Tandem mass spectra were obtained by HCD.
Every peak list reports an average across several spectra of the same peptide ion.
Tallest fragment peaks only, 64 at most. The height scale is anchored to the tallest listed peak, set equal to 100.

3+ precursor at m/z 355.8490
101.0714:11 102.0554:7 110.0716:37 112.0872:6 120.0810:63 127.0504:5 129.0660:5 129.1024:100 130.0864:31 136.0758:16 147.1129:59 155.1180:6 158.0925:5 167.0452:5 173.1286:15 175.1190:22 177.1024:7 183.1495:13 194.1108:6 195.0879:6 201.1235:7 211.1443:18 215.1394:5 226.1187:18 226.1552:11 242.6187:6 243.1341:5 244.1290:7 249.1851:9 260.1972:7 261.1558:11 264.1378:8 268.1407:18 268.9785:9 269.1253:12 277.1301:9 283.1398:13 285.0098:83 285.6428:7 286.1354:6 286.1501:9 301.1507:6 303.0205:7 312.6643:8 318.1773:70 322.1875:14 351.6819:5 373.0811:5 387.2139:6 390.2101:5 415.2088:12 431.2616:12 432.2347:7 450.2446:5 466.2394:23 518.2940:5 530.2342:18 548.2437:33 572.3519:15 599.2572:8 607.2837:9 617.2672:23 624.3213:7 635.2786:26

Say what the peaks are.
a1 102.0554; imm(R-NH3) 112.0872; imm(F) 120.0810; y1-H2O 129.1024; y1-NH3 130.0864; y1 147.1129; internal-SL-CO 173.1286; internal-SL 201.1235; y2-NH3 244.1290; y2 261.1558; b2-H2O 268.1407; b2-NH3 269.1253; b2 286.1501; y3-NH3 301.1507; y3 318.1773; b3-H2O 415.2088; y4 431.2616; y5 518.2940; b4-H2O 530.2342; b4 548.2437; a5 607.2837; b5-H2O 617.2672; b5 635.2786

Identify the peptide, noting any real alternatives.
ERFDSLGNK (prob. 99%)

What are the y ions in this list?
y1, y2, y3, y4 and y5.